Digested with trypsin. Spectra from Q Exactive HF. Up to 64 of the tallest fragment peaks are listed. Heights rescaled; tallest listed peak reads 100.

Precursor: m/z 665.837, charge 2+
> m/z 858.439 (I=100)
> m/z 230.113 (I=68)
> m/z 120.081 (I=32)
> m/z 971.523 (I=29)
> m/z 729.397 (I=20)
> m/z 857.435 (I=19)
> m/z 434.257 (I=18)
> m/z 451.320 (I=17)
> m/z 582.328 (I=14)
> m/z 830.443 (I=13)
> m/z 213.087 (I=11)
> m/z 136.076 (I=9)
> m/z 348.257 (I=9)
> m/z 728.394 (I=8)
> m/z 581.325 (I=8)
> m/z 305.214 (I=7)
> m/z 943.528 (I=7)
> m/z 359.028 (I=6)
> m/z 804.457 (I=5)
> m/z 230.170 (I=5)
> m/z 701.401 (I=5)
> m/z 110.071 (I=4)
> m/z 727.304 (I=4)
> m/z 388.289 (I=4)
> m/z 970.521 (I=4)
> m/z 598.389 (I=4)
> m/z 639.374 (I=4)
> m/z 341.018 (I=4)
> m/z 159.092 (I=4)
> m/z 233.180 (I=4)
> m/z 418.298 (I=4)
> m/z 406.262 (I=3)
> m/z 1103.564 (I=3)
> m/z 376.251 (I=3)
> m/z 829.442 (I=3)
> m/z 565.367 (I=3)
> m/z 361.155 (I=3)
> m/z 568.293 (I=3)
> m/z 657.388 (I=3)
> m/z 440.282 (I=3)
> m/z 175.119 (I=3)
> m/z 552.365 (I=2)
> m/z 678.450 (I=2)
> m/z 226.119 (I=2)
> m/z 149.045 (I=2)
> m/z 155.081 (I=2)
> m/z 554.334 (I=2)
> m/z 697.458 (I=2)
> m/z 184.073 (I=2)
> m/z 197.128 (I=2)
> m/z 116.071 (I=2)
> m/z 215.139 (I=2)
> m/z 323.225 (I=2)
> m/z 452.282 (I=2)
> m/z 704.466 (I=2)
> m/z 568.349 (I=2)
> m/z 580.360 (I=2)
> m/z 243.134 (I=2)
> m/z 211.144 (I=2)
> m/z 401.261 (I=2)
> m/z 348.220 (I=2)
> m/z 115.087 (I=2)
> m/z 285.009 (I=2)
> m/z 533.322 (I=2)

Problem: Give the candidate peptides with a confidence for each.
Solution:
  [TMTpro]-EFFEIMPN: confident, 98%

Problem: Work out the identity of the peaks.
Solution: 230.113 y2, 361.155 y3, 434.257 b1, 581.325 b2, 728.394 b3, 857.435 b4, 970.521 b5, 213.087 y2-NH3, 406.262 a1, 829.442 a4, 120.081 imm. F, 305.214 intact tag

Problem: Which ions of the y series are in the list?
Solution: y2 and y3.

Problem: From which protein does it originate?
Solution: Propionyl-CoA carboxylase beta chain, mitochondrial (Pccb, P07633), residues 330 to 337.

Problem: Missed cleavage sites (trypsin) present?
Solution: No, none.

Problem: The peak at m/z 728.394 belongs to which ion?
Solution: The m/z 728.394 peak is b3, meaning the first 3 residues (EFF), charge 1+.